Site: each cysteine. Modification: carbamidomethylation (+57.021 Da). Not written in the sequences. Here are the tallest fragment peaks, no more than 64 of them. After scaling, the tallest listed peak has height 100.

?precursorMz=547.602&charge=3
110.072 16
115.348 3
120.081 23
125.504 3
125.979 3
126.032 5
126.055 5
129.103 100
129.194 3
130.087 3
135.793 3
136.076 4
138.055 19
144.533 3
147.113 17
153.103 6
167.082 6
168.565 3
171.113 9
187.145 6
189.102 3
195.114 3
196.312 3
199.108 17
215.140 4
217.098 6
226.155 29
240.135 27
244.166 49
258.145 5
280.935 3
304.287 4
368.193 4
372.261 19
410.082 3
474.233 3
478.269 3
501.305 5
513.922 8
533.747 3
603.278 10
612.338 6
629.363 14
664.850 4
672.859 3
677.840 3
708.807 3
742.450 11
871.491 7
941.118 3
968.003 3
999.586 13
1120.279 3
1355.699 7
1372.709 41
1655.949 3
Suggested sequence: TPS[Phospho]FEKEIQEKPK (secure)
PTMs: phosphorylation on S3 | Molecular formula: C70H114N17O26P | Calculated mass: 1639.7859 Da | Explained intensity: 58% | Bond coverage: 10 of 12 | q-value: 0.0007 | Observed mass: 1639.784 Da | Order not shown by the fragments: S3-E5
Ions assigned: 147.113 is y1; 244.166 is y2; 372.261 is y3; 501.305 is y4; 629.363 is y5; 742.450 is y6; 871.491 is y7; 999.586 is y8; 513.922 is y12(3+); 199.108 is b2; 129.103 is y1-H2O; 130.087 is y1-NH3; 226.155 is y2-H2O; 612.338 is y5-NH3; 672.859 is y11-H3PO4(2+); 171.113 is a2; 120.081 is F immonium

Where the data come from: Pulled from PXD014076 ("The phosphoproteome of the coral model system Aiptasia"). In terms of species, the sample is from Exaiptasia diaphana. Experimental condition: material: whole anemones; extract: TiO2 phosphopeptide enrichment after high pH fractionation. The protease used was trypsin. Charge deconvolution was applied to those fragments whose charge was readable.